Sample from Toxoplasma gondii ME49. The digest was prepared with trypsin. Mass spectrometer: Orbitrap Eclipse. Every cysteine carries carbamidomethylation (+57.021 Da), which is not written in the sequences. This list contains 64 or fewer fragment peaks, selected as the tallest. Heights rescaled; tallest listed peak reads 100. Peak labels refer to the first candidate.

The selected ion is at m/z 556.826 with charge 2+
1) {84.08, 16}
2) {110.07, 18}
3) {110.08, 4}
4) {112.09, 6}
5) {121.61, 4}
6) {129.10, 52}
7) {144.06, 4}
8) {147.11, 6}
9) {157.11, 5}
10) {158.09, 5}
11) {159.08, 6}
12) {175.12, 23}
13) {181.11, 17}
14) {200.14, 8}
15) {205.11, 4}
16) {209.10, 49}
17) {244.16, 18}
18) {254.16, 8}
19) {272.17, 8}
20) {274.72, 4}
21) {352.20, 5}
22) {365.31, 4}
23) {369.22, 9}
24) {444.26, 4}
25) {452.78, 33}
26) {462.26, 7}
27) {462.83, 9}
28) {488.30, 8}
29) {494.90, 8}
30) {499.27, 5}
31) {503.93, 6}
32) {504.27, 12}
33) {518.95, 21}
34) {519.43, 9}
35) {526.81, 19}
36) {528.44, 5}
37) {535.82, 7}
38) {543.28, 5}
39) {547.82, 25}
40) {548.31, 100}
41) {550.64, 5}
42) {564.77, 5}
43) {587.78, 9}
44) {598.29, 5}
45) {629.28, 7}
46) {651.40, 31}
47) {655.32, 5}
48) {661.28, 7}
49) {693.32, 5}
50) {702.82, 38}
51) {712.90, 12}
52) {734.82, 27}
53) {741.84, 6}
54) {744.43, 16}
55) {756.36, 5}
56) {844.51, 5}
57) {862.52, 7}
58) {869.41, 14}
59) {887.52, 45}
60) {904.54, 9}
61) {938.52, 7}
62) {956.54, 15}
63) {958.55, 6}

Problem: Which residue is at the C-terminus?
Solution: That is arginine (R).

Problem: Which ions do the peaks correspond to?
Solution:
175.12 y1 +R
272.17 y2 +P
369.22 y3 +P
651.40 y6 +PGK
904.54 y8 +PR
452.78 y8^2+
488.30 y9^2+ +A
209.10 b2 +HA
462.26 b4 +PR
744.43 b7 +PGK
938.52 b9 +PP
157.11 y1-H2O
158.09 y1-NH3
254.16 y2-H2O
352.20 y3-NH3
887.52 y8-NH3
444.26 y8-NH3^2+
958.55 y9-NH3
181.11 a2
547.82 parent-H2O^2+
548.31 parent-NH3^2+
84.08 imm. K-NH3
110.07 imm. H
112.09 imm. R-NH3

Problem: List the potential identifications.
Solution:
1) HAPRPGKPPR - 99%

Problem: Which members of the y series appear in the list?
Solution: y1, y2, y3, y6, y8 and y9.

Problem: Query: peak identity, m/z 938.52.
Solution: The m/z 938.52 peak is b9, meaning the first 9 residues (HAPRPGKPP), charge 1+.

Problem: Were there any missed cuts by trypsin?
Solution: Missed sites: 0.

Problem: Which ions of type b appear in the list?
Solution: b2, b4, b7 and b9.